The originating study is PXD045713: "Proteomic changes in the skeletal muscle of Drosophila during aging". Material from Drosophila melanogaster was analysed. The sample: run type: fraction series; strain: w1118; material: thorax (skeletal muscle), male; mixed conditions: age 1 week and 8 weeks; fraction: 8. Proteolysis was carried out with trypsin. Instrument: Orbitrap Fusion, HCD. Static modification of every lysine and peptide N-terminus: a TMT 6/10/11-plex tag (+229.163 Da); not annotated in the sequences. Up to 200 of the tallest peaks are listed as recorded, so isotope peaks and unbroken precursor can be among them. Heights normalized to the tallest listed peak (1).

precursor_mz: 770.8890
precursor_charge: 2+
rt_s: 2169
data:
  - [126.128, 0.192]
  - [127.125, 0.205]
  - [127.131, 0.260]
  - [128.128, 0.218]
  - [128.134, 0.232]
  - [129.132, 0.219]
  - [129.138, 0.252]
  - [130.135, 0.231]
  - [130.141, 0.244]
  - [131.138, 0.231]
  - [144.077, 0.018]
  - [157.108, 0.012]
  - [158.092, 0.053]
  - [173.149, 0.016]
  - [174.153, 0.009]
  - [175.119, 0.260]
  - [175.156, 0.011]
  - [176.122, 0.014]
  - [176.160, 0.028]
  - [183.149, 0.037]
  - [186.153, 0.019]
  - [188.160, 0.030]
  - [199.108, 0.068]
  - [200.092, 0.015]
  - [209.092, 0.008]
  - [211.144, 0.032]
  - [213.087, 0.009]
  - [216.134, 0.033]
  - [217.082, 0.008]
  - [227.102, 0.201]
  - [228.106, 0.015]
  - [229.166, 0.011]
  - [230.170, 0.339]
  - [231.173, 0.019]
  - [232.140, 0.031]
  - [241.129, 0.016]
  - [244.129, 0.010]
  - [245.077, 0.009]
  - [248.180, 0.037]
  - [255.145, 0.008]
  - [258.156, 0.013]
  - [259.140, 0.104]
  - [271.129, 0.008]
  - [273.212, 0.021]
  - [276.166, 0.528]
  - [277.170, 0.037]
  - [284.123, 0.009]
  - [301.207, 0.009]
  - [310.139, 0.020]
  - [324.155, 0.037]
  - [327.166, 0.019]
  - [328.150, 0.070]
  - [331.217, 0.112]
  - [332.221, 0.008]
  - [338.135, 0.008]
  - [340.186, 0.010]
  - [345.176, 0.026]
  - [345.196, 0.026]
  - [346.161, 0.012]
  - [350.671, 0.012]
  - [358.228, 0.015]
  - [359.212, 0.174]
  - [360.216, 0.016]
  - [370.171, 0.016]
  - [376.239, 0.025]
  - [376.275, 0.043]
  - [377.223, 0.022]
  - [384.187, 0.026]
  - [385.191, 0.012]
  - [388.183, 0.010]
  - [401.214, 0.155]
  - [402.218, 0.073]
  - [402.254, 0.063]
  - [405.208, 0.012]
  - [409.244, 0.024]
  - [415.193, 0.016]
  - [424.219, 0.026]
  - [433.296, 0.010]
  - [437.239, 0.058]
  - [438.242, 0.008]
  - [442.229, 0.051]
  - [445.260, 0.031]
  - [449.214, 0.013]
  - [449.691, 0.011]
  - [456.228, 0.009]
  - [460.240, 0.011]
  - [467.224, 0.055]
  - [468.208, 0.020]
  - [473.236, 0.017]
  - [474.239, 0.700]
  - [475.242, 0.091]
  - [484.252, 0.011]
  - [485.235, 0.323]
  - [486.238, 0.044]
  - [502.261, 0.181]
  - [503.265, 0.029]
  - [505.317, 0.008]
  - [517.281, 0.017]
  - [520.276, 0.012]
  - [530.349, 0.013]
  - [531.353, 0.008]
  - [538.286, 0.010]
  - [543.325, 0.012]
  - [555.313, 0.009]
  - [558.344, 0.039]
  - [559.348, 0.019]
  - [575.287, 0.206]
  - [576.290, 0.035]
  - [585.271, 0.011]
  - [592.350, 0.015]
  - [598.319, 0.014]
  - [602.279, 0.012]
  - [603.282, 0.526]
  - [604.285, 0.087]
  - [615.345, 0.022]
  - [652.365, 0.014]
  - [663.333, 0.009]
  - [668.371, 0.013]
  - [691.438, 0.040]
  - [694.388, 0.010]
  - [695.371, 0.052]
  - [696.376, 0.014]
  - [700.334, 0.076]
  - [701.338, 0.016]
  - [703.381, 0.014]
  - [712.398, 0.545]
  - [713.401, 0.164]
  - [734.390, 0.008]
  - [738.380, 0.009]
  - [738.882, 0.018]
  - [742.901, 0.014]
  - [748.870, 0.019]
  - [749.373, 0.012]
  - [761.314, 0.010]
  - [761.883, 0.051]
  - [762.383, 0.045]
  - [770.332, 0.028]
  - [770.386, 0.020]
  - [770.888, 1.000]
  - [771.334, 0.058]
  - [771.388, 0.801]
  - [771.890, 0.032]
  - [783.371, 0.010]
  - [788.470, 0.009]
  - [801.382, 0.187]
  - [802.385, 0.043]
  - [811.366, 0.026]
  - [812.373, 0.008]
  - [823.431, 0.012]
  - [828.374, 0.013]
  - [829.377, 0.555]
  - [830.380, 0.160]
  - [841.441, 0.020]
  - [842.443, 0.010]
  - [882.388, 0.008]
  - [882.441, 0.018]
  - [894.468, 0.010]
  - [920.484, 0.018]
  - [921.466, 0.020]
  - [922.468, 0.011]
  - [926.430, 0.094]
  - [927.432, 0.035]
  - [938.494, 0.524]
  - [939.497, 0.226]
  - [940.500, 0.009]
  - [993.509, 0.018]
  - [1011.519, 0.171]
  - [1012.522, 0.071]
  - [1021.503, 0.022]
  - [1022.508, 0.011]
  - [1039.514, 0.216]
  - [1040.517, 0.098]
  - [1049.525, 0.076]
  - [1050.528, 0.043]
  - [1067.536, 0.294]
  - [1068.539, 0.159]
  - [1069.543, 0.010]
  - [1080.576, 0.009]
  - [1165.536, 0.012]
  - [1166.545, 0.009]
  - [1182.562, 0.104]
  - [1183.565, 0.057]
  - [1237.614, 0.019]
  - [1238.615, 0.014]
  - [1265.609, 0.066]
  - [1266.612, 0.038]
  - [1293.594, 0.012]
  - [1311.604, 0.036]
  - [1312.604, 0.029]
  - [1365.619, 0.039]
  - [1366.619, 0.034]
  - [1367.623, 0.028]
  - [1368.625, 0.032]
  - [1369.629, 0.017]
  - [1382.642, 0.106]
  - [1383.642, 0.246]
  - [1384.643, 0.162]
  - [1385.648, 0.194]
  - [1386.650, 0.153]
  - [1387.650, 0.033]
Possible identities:
  EDEPEPLPETR, near certain
Modifications: only the fixed ones
Elemental formula: C63[13C]4H106N15[15N]O25
Mass error: +1.0 ppm
Intensity explained: 82%
Cleavages seen: 10 of 10
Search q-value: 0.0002
From protein: Another transcription unit protein (Atu, Q94546)
Location: 369-379
Ions assigned:
mz,ion
126.128,tag reporter
127.125,tag reporter
127.131,tag reporter
128.128,tag reporter
128.134,tag reporter
129.132,tag reporter
129.138,tag reporter
130.135,tag reporter
130.141,tag reporter
131.138,tag reporter
157.108,y1-H2O
158.092,y1-NH3
175.119,y1
176.122,y1 13C
183.149,internal PL-CO
199.108,internal EP-CO
209.092,internal EP-H2O
211.144,internal PL
217.082,internal DE-CO
227.102,internal EP
228.106,internal EP 13C
230.170,tag ion
231.173,tag ion 13C
245.077,internal DE
258.156,y2-H2O
259.140,y2-NH3
276.166,y2
277.170,y2 13C
310.139,internal PET-H2O
324.155,internal PEP
328.150,internal PET
331.217,a1
332.221,a1 13C
340.186,internal EPL
359.212,b1
360.216,b1 13C
388.183,y3-NH3
405.208,y3
437.239,internal PEPL
438.242,internal PEPL 13C
456.228,b2-H2O
474.239,b2
475.242,b2 13C
484.252,y4-H2O
485.235,y4-NH3
486.238,y4-NH3 13C
502.261,y4
503.265,y4 13C
538.286,internal PLPET
575.287,a3
576.290,a3 13C
585.271,b3-H2O
598.319,y5-NH3
603.282,b3
604.285,b3 13C
615.345,y5
663.333,internal PEPLPE
694.388,y6-H2O
695.371,y6-NH3
696.376,y6-NH3 13C
700.334,b4
701.338,b4 13C
712.398,y6
713.401,y6 13C
761.883,precursor-H2O^2
762.383,precursor-H2O^2 13C
770.888,precursor^2
771.388,precursor^2 13C
771.890,precursor^2 13C2
801.382,a5
802.385,a5 13C
811.366,b5-H2O
812.373,b5-H2O 13C
823.431,y7-H2O
829.377,b5
830.380,b5 13C
841.441,y7
842.443,y7 13C
920.484,y8-H2O
921.466,y8-NH3
922.468,y8-NH3 13C
926.430,b6
927.432,b6 13C
938.494,y8
939.497,y8 13C
940.500,y8 13C2
1011.519,a7
1012.522,a7 13C
1021.503,b7-H2O
1022.508,b7-H2O 13C
1039.514,b7
1040.517,b7 13C
1049.525,y9-H2O
1050.528,y9-H2O 13C
1067.536,y9
1068.539,y9 13C
1069.543,y9 13C2
1165.536,y10-NH3
1166.545,y10-NH3 13C
1182.562,y10
1183.565,y10 13C
1237.614,a9
1238.615,a9 13C
1265.609,b9
1266.612,b9 13C